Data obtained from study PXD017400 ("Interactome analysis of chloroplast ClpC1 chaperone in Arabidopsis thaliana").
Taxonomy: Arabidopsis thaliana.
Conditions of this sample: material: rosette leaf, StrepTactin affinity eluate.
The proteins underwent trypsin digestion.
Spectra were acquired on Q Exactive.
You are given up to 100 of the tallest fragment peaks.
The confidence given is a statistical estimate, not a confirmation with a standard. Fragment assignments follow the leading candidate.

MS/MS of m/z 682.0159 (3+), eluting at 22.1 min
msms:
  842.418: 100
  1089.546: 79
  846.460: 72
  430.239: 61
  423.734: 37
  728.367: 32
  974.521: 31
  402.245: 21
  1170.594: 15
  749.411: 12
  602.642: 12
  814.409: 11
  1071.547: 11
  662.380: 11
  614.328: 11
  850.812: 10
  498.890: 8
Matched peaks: 402.245 is a4+ | 423.734 is y8++ | 430.239 is b4+ | 614.328 is b6+ | 662.380 is y6+ | 728.367 is b7+ | 749.411 is y7+ | 842.418 is b8+ | 846.460 is y8+ | 974.521 is y10+ | 1071.547 is y11-H2O+ | 1089.546 is y11+
Best match: RSSVPSNNIDGAPSSVELSK (90%)
PTMs: none
Error: +1.3 ppm
Cleavages seen: 9 of 19
Measured neutral mass: 2043.026 Da
Specificity: one end was not made by the enzyme
Residues whose order the peaks leave open: R1-V4, P5-S6, G11-A12, S15-K20